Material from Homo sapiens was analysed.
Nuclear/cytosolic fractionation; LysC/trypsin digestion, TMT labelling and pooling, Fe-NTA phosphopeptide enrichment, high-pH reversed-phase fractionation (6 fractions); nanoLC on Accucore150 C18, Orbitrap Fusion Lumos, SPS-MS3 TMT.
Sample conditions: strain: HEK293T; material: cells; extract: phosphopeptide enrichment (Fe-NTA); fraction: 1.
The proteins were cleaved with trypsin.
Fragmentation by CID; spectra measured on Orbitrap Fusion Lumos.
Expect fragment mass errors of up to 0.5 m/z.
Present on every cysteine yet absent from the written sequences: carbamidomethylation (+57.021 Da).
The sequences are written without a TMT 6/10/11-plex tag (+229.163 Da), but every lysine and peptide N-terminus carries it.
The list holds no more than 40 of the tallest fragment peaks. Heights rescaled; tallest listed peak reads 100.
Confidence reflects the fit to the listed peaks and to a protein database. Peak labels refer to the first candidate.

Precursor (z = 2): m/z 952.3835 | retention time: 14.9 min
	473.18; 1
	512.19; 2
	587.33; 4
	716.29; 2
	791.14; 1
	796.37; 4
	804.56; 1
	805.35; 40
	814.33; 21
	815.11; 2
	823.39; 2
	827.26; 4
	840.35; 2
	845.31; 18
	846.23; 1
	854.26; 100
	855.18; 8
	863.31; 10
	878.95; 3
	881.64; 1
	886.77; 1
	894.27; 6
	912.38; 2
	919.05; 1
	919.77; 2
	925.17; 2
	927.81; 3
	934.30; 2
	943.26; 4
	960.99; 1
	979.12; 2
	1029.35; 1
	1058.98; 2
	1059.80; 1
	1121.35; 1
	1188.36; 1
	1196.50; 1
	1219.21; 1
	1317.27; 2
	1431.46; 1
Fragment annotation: 473.18 -> y2, 587.33 -> y4, 716.29 -> y5, 827.26 -> y6-H2O, 845.31 -> y6, 846.23 -> b5-H3PO4, 1029.35 -> y8-H3PO4, 1317.27 -> b8
Best hit: RGS[+79.9663]S[+79.9663]S[+79.9663]DEEGGPK
Reliability: 85%
Other candidates: another sequence or form, 15%
Elemental formula: C62[13C]8H119N18[15N]2O35P3
Calculated mass: 1902.7569 Da
Precursor mass error: -2.3 ppm
Matched intensity: 13%
Backbone bonds with an ion: 4 of 11
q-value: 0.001
Protein: A-kinase anchor protein 12 (AKAP12, Q02952)
Organism: Homo sapiens
Order taken from the database: R1-D6, P11-K12